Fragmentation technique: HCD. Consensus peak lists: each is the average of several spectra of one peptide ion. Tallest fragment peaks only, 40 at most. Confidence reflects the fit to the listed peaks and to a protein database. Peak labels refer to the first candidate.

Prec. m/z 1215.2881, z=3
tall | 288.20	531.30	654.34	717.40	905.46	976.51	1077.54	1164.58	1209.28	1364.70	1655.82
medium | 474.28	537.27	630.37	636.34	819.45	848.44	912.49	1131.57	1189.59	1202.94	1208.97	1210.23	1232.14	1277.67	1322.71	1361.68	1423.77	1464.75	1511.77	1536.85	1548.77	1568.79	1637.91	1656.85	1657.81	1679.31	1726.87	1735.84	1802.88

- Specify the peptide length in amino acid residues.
  35 residues in total.

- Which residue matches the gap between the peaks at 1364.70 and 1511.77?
  Observed 147.07, residue mass 147.07, matched to phenylalanine (F).

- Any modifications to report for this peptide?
  None.

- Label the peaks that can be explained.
  288.20 = y2; 474.28 = y3; 531.30 = y4; 630.37 = y5; 717.40 = y6; 848.44 = y7; 905.46 = y8; 976.51 = y9; 1077.54 = y10; 1164.58 = y11; 1277.67 = y12; 1364.70 = y13; 1511.77 = y14; 1568.79 = y15; 1655.82 = y16; 1802.88 = y17; 654.34 = b7; 1322.71 = b13; 1423.77 = b14; 1536.85 = b15; 1637.91 = b16; 819.45 = b16²⁺; 537.27 = b6-H2O; 636.34 = b7-H2O; 912.49 = b18-H2O²⁺; 1131.57 = b22-H2O²⁺; 1232.14 = b24-NH3²⁺; 1361.68 = b27-NH3²⁺; 1548.77 = b31-NH3²⁺; 1726.87 = b34-NH3²⁺; 1209.28 = precursor-H2O³⁺; 1656.85 = y16 13C

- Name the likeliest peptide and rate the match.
  ESGPALVKPTQTLTLTCTFSGFSLSTAGMSVGWIR
Probability: 99%
Lower-ranked matches: none in contention

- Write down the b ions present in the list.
  b7, b13, b14, b15 and b16.

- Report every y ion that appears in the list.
  y2, y3, y4, y5, y6, y7, y8, y9, y10, y11, y12, y13, y14, y15, y16 and y17.

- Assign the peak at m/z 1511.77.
  m/z 1511.77 corresponds to y14, i.e. the last 14 residues (FSLSTAGMSVGWIR), charge 1+.